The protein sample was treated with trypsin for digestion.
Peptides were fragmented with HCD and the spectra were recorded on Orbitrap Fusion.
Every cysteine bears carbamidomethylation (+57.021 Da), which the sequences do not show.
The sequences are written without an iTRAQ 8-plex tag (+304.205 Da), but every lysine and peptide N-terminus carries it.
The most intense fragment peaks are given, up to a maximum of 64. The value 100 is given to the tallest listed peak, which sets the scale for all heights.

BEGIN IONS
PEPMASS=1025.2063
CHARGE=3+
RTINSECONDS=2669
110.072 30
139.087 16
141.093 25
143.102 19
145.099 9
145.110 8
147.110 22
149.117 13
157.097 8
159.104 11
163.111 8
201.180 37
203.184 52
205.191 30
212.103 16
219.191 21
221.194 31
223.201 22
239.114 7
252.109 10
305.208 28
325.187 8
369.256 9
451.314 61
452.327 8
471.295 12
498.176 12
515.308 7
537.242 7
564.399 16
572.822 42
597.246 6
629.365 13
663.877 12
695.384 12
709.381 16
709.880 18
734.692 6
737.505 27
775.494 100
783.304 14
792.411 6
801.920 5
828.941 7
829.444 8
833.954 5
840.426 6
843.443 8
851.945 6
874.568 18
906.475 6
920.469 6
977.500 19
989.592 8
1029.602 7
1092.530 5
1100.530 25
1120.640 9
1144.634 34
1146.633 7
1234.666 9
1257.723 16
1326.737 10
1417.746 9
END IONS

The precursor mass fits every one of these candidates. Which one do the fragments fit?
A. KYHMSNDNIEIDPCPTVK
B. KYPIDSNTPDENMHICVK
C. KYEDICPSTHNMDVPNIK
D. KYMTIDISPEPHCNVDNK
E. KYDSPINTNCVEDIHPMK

Which one? C, KYEDICPSTHNMDVPNIK.

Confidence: confident
Peaks accounted for:
451.314 → y1
564.399 → y2
775.494 → y4
874.568 → y5
989.592 → y6
1120.640 → y7
1234.666 → y8
828.941 → y12^2
737.505 → b1
369.256 → b1^2
1029.602 → b3
515.308 → b3^2
1144.634 → b4
572.822 → b4^2
1257.723 → b5
629.365 → b5^2
1417.746 → b6
709.381 → b6^2
851.945 → b9^2
920.469 → b10^2
977.500 → b11^2
1100.530 → b13^2
792.411 → b8-H2O^2
843.443 → b9-NH3^2
212.103 → int PN
239.114 → int TH
252.109 → int HN
325.187 → int PNI
498.176 → int HNMD
537.242 → int PSTHN
110.072 → immonium H
709.880 → b6^2 13C
829.444 → y12^2 13C